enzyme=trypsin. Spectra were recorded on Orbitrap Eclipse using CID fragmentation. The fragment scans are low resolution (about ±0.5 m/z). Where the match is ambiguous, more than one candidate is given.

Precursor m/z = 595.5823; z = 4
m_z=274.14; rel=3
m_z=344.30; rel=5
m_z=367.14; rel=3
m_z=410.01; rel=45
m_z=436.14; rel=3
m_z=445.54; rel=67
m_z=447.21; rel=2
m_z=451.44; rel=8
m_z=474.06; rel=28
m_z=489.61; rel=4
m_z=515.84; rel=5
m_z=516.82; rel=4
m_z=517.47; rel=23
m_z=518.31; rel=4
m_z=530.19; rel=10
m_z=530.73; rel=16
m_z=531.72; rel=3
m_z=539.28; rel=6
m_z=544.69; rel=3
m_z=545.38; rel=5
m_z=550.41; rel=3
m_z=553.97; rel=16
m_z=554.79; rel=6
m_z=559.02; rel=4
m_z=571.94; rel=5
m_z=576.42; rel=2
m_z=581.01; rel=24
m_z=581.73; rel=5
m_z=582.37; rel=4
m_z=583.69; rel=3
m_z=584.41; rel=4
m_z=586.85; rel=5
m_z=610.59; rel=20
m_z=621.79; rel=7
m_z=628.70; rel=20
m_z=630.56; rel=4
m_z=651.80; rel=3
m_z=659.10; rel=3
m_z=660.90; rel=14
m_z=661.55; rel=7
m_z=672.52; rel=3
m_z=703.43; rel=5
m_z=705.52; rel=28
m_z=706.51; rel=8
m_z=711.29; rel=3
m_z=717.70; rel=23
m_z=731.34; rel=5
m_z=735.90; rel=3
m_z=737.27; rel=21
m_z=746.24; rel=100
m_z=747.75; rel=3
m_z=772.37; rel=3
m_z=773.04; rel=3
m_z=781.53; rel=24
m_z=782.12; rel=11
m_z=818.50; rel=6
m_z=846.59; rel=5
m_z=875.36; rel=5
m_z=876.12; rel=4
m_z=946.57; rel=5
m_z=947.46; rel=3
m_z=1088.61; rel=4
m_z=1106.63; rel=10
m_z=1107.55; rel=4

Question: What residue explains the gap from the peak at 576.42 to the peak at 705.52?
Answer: Observed 129.10, residue mass 129.04, matched to glutamate (E).

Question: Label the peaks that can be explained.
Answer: y(2) at 274.14, b(5)(2+) at 410.01, b(6)(2+) at 445.54, b(7)(2+) at 474.06, b(2) at 489.61, y(4) at 517.47, y(4) 13C at 518.31, y(9)(2+) at 553.97, b(3) at 576.42, b(9)(2+) at 581.01, y(10)(2+) at 610.59, b(10)-H2O(2+) at 628.70, y(5) at 630.56, y(11)(2+) at 660.90, b(4) at 705.52, b(4) 13C at 706.51, y(12)(2+) at 717.70, y(6) at 731.34, y(13)(2+) at 746.24, y(14)(2+) at 781.53, b(5) at 818.50, y(7) at 846.59, b(7) at 946.57, b(7) 13C at 947.46, y(9) at 1106.63, y(9) 13C at 1107.55

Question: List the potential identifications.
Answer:
- [TMTpro]-ALSEIAGITLPYDTLDQVR [99%]

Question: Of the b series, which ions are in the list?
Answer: b2, b3, b4, b5, b6, b7 and b9.

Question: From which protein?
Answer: NADH-ubiquinone oxidoreductase 75 kDa subunit, mitochondrial (Ndufs1, Q91VD9), residues 625 to 643.

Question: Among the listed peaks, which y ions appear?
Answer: y2, y4, y5, y6, y7, y9, y10, y11, y12, y13 and y14.

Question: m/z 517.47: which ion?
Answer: For m/z 517.47, the assignment is y(4): the last 4 residues (DQVR), charge 1+.